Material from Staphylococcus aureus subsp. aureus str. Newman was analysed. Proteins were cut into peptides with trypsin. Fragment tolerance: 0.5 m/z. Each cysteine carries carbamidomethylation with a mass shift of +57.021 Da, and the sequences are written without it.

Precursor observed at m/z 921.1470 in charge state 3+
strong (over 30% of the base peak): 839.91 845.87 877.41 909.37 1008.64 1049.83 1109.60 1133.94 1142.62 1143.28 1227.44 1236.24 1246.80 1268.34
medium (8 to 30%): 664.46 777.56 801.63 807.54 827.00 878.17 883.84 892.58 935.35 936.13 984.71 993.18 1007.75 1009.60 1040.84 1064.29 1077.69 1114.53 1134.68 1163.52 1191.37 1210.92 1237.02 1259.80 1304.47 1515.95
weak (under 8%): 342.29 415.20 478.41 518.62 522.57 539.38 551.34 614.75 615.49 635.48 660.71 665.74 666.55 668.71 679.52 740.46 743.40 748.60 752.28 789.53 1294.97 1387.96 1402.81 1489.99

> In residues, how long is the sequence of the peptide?
The peptide is 23 residues long.

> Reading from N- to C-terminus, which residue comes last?
Lysine, i.e. K.

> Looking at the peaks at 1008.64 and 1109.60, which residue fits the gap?
The spacing of 100.96 matches threonine (T), whose residue mass is 101.05.

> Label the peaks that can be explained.
635.48 y5
748.60 y6 +L
1008.64 y8 +PY
1109.60 y9 +T
1246.80 y10 +H
935.35 y15(2+)
993.18 y16(2+) +D
1049.83 y17(2+) +I
1114.53 y18(2+) +E
743.40 y18(3+)
1142.62 y19(2+) +G
1210.92 y20(2+) +K(+8)
807.54 y20(3+)
1268.34 y21(2+) +D
845.87 y21(3+)
883.84 y22(3+) +L
342.29 b3 +LLD
478.41 b4 +K(+8)
664.46 b6 +GE
777.56 b7 +I
892.58 b8 +D
1077.69 b10 +AN
539.38 b10(2+)
1387.96 b12 +YF
1515.95 b13 +Q
827.00 b14(2+) +H
877.41 b15(2+) +T
1007.75 b17(2+) +PY
1064.29 b18(2+) +L
1236.24 b21(2+) +NTE
1304.47 b22(2+) +K(+8)
1040.84 y17-H2O(2+)
1227.44 b21-H2O(2+)
1009.60 y8 M+1

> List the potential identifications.
LLDK(+8)GEIDANYFQHTPYLNTEK(+8)K(+8) [very strong]

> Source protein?
Lipoprotein (NWMN_0782, A0A0H3K6X5), residues 74 to 96.